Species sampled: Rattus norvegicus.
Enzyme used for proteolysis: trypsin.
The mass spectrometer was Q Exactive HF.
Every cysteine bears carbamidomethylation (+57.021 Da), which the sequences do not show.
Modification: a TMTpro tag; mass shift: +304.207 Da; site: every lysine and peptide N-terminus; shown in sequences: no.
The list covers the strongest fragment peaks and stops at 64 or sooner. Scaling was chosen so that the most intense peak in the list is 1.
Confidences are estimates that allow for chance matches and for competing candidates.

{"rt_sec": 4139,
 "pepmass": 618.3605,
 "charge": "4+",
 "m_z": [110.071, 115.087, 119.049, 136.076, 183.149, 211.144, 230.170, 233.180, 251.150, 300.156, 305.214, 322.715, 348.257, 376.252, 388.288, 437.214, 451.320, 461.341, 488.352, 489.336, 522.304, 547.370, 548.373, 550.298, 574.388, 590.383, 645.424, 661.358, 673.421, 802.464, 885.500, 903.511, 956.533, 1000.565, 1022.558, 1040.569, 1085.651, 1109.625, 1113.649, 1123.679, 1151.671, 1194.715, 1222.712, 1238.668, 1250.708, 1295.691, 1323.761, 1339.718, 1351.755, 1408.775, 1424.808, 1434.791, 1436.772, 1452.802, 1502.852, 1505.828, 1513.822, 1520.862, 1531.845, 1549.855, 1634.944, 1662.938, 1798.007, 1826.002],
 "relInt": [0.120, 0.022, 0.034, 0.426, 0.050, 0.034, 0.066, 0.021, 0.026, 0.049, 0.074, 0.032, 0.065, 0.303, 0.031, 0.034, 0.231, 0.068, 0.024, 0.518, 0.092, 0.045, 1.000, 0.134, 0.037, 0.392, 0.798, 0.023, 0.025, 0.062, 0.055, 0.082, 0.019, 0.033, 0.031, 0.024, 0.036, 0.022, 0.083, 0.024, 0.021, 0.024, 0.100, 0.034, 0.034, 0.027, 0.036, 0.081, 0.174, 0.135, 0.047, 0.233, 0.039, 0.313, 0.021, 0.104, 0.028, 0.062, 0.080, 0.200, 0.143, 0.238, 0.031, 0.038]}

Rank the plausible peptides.
1) IGELHPSLAETPLYPPK, probability 99%

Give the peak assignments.
110.071 immonium H; 136.076 immonium Y; 183.149 internal-PL-CO; 211.144 internal-PL; 251.150 internal-LH; 300.156 internal-GEL; 305.214 tag ion; 437.214 internal-GELH; 451.320 y1; 548.373 y2; 645.424 y3; 1123.679 a8; 1151.671 b8; 1194.715 a9; 1222.712 b9; 1323.761 a10; 1351.755 b10; 1424.808 a11; 1434.791 b11-H2O; 1452.802 b11; 1502.852 y11-NH3; 1531.845 b12-H2O; 1549.855 b12; 1634.944 a13; 1662.938 b13; 1798.007 a14; 1826.002 b14

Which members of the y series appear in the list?
y1, y2 and y3.

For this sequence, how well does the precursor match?
theoretical_mz=618.3605; error=0.0 ppm.

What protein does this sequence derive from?
Leucine-rich repeat-containing protein 7 (Lrrc7, P70587), residues 639 to 655; the same sequence is also encoded elsewhere (other genes: 12).

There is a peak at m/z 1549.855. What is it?
m/z 1549.855 is due to b12, that is, the first 12 residues (IGELHPSLAETP), charge 1+.